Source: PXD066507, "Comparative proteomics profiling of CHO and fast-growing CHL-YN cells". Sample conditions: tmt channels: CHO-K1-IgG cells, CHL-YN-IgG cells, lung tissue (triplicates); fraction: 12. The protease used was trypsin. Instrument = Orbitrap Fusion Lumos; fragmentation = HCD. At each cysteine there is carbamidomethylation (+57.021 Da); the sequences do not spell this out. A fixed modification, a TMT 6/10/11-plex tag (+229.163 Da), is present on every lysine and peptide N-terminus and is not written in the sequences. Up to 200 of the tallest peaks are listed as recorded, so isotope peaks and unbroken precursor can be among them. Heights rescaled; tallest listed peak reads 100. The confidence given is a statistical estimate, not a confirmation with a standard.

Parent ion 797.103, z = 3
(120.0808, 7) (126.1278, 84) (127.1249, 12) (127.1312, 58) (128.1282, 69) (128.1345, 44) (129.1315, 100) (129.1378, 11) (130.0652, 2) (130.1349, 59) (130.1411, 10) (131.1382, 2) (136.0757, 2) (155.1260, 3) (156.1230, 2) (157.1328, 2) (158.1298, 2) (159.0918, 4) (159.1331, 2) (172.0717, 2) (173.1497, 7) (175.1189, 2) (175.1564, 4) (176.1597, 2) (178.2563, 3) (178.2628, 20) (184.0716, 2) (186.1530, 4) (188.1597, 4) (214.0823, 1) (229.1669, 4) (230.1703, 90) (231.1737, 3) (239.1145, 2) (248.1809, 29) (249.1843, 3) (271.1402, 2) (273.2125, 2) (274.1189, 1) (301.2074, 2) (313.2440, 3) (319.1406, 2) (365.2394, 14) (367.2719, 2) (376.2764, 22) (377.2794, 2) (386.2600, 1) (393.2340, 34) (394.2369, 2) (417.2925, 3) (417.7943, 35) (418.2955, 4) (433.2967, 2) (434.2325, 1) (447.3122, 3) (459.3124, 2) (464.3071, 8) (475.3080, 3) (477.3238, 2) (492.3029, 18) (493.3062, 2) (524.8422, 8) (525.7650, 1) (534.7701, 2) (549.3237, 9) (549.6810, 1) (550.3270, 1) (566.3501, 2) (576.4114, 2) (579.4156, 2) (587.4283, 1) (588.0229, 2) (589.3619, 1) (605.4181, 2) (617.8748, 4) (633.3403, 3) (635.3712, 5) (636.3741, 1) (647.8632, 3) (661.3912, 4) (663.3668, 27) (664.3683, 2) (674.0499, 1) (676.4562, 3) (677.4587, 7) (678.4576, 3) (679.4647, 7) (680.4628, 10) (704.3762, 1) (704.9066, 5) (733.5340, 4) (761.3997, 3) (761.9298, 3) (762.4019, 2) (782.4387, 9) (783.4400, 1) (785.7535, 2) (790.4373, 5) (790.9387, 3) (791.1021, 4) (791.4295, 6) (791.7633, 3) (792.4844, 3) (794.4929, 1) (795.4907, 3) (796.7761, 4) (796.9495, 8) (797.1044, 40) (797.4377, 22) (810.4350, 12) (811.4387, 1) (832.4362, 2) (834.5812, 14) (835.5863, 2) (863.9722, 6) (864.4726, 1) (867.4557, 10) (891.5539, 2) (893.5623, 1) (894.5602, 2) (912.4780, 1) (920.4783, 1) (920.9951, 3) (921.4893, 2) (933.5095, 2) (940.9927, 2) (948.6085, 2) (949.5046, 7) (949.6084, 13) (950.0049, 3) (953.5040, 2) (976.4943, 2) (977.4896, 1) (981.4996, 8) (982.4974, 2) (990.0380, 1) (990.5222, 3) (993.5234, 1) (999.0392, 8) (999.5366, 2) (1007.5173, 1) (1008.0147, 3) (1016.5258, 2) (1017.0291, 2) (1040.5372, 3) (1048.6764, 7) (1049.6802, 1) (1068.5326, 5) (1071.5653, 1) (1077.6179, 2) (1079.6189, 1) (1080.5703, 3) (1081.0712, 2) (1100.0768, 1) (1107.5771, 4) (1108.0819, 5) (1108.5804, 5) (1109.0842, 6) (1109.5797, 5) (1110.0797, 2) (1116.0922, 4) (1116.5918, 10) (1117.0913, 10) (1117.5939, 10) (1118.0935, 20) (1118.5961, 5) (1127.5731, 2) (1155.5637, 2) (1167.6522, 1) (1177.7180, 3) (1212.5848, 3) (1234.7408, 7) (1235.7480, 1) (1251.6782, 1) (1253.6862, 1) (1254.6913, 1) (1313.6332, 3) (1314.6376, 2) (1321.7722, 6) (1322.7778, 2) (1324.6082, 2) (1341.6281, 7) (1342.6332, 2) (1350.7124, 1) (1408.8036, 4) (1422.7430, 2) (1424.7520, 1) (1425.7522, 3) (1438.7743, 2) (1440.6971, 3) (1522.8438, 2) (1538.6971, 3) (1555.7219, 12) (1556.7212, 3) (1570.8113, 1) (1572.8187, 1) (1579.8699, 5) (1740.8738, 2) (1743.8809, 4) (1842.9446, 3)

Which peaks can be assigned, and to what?
376.28 y1+; 733.53 y2+; 367.27 y2++; 834.58 y3+; 417.79 y3++; 949.61 y4+; 475.31 y4++; 1048.68 y5+; 524.84 y5++; 1177.72 y6+; 589.36 y6++; 1234.74 y7+; 617.87 y7++; 1321.77 y8+; 661.39 y8++; 1408.80 y9+; 704.91 y9++; 1522.84 y10+; 761.93 y10++; 1579.87 y11+; 790.44 y11++; 863.97 y12++; 921.00 y13++; 949.50 y14++; 633.34 y14+++; 999.04 y15++; 393.23 b1+; 492.30 b2+; 549.32 b3+; 663.37 b4+; 810.44 b5+; 867.46 b6+; 981.50 b7+; 1068.53 b8+; 1155.56 b9+; 1212.58 b10+; 1341.63 b11+; 1440.70 b12+; 1555.72 b13+; 1007.52 b15++; 912.48 y13-NH3++; 940.99 y14-NH3++; 990.04 y15-H2O++; 990.52 y15-NH3++; 1324.61 b11-NH3+; 1538.70 b13-NH3+; 365.24 a1+; 464.31 a2+; 635.37 a4+; 782.44 a5+; 953.50 a7+; 1040.54 a8+; 1127.57 a9+; 1313.63 a11+; 791.10 precursor-H2O+++; 797.10 precursor+++; 172.07 internal-GN; 271.14 internal-VGN; 319.14 internal-GNF; 459.31 internal-TK; 120.08 Imm-F; 136.08 Imm-Y; 230.17 tag ion; 126.13 reporter; 127.12 reporter; 127.13 reporter; 128.13 reporter; 128.13 reporter; 129.13 reporter; 129.14 reporter; 130.13 reporter; 130.14 reporter; 131.14 reporter; 231.17 tag ion iso1; 377.28 y1+ iso1; 394.24 b1+ iso1; 418.30 y3++ iso1; 493.31 b2+ iso1; 550.33 b3+ iso1; 636.37 a4+ iso1; 664.37 b4+ iso1; 783.44 a5+ iso1; 790.94 y11++ iso1; 791.43 precursor-H2O+++ iso1; 791.76 precursor-H2O+++ iso2; 797.44 precursor+++ iso1; 811.44 b5+ iso1; 835.59 y3+ iso1; 864.47 y12++ iso1; 921.49 y13++ iso1; 950.00 y14++ iso1; 982.50 b7+ iso1; 999.54 y15++ iso1; 1008.01 b15++ iso1; 1049.68 y5+ iso1; 1235.75 y7+ iso1; 1314.64 a11+ iso1; 1322.78 y8+ iso1; 1342.63 b11+ iso1; 1556.72 b13+ iso1

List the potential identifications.
YVGNFGNSSGEVDTKK
P(correct): 99%
Lower-ranked matches: none close